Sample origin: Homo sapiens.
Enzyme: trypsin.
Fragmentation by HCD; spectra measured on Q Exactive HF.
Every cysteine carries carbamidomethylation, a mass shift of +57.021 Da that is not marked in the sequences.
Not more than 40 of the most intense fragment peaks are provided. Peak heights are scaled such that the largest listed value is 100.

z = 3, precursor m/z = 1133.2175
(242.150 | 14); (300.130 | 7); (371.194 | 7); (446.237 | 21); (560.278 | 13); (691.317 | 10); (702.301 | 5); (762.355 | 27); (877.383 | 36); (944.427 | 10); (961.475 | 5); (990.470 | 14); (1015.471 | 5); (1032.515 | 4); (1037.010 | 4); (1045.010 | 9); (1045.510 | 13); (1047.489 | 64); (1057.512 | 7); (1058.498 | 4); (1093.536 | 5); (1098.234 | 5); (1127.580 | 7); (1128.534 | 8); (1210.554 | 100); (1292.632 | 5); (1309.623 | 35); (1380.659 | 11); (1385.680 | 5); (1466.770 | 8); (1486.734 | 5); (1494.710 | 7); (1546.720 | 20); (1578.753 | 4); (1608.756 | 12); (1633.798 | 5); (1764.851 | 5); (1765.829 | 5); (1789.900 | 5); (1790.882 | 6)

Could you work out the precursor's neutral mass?
Subtract 1.00728 from the m/z and multiply the result by 3: 3396.631 Da.

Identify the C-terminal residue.
Arginine, written R.

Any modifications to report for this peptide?
Negative.

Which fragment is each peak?
446.237 y4; 560.278 y5; 691.317 y6; 762.355 y7; 877.383 y8; 990.470 y9; 1047.489 y10; 1210.554 y11; 1309.623 y12; 1380.659 y13; 1494.710 y14; 1608.756 y15; 1764.851 y17; 1578.753 y29++; 242.150 b2; 371.194 b3; 702.301 b6; 944.427 b8; 1057.512 b9; 1128.534 b10; 1385.680 b12; 1486.734 b13; 1633.798 b14; 1789.900 b16; 1045.010 b19++; 300.130 int NNA; 1045.510 b19++ iso1

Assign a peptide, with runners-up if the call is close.
LQEESDLELAKETFGVNNAVYGIDAMNPSSR
Confidence in the match: 99%